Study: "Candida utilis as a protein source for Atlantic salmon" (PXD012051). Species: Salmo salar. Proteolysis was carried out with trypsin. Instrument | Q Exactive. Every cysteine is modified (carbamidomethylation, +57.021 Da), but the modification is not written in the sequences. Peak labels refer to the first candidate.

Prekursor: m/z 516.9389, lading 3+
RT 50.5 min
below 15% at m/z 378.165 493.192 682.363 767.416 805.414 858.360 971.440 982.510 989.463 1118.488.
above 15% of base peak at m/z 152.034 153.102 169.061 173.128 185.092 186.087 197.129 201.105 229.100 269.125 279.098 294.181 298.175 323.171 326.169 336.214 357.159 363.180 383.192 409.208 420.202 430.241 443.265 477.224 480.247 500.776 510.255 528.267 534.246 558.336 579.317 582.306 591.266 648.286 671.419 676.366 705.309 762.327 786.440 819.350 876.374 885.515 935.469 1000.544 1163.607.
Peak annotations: 430.241 y4, 558.336 y5 +K, 671.419 y6 +L, 336.214 y6^2, 786.440 y7 +D, 885.515 y8 +V, 443.265 y8^2, 1000.544 y9 +D, 500.776 y9^2, 1163.607 y10 +Y, 582.306 y10^2, 682.363 y12^2 +TV, 186.087 b2 +GQ, 169.061 b2-17, 269.125 b3-18, 378.165 internal VYD, 493.192 internal YDVD
Call: GQTVYDVDLKASPR
Certainty: 0.99
Next best: n/a
Modified residues: none; Molecular formula: C67H109N19O23; Intensity explained: 32%; Cleavages seen: 8 of 13; Organism: Salmo salar; Order not shown by the fragments: G1-Q2, T3-V4, A11-R14